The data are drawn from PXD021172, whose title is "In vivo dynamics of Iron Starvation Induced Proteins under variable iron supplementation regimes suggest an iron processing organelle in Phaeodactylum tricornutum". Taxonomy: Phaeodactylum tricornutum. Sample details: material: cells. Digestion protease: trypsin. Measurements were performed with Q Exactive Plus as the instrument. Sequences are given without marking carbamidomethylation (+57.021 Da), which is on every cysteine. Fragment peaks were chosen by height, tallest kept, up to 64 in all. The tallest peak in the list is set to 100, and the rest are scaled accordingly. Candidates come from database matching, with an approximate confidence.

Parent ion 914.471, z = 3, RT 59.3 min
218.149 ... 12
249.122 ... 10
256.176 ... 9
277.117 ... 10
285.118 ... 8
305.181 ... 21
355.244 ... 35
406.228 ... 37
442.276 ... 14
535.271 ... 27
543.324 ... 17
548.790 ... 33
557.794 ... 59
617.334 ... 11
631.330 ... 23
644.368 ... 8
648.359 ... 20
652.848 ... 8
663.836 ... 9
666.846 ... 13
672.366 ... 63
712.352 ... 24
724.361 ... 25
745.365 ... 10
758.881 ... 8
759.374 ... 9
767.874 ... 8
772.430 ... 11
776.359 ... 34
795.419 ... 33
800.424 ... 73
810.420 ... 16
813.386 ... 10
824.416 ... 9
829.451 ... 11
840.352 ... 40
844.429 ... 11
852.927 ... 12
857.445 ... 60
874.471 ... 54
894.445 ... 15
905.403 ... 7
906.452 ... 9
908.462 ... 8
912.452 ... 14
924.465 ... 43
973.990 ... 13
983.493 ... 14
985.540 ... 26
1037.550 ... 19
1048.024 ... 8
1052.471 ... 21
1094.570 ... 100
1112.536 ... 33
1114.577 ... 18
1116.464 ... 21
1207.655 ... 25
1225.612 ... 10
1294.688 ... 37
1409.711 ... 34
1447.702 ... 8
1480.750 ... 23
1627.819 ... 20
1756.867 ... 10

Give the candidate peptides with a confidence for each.
RVVSTEQGKEFADSLGIEFLETSAK (secure)

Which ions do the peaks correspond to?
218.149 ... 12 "y2"
249.122 ... 10 "EF-CO internal"
256.176 ... 9 "b2"
277.117 ... 10 "EF internal"
285.118 ... 8 "none"
305.181 ... 21 "y3"
355.244 ... 35 "b3"
406.228 ... 37 "y4"
442.276 ... 14 "b4"
535.271 ... 27 "y5"
543.324 ... 17 "b5"
548.790 ... 33 "b10-H2O²⁺"
557.794 ... 59 "b10²⁺"
617.334 ... 11 "none"
631.330 ... 23 "b11²⁺"
644.368 ... 8 "a6"
648.359 ... 20 "y6"
652.848 ... 8 "none"
663.836 ... 9 "none"
666.846 ... 13 "b12²⁺"
672.366 ... 63 "b6"
712.352 ... 24 "none"
724.361 ... 25 "b13²⁺"
745.365 ... 10 "none"
758.881 ... 8 "none"
759.374 ... 9 "none"
767.874 ... 8 "b14²⁺"
772.430 ... 11 "a7"
776.359 ... 34 "none"
795.419 ... 33 "y7"
800.424 ... 73 "b7"
810.420 ... 16 "none"
813.386 ... 10 "none"
824.416 ... 9 "b15²⁺"
829.451 ... 11 "a8"
840.352 ... 40 "none"
844.429 ... 11 "none"
852.927 ... 12 "b16²⁺"
857.445 ... 60 "b8"
874.471 ... 54 "none"
894.445 ... 15 "none"
905.403 ... 7 "none"
906.452 ... 9 "y8-H2O"
908.462 ... 8 "p-H2O³⁺"
912.452 ... 14 "none"
924.465 ... 43 "y8"
973.990 ... 13 "b18²⁺"
983.493 ... 14 "none"
985.540 ... 26 "b9"
1037.550 ... 19 "y9"
1048.024 ... 8 "none"
1052.471 ... 21 "none"
1094.570 ... 100 "y10"
1112.536 ... 33 "none"
1114.577 ... 18 "b10"
1116.464 ... 21 "none"
1207.655 ... 25 "y11"
1225.612 ... 10 "none"
1294.688 ... 37 "y12"
1409.711 ... 34 "y13"
1447.702 ... 8 "b13"
1480.750 ... 23 "y14"
1627.819 ... 20 "y15"
1756.867 ... 10 "y16"
Further peaks fit a co-eluting peptide: AFHENLTVAEITNSVFEPSNM(+15.99)M(+15.99)TK/3 at m/z 914.76, with b7 813.386, y7 840.352, b8 912.452, b9 983.493, b10 1112.536, y9 1116.464, b11 1225.612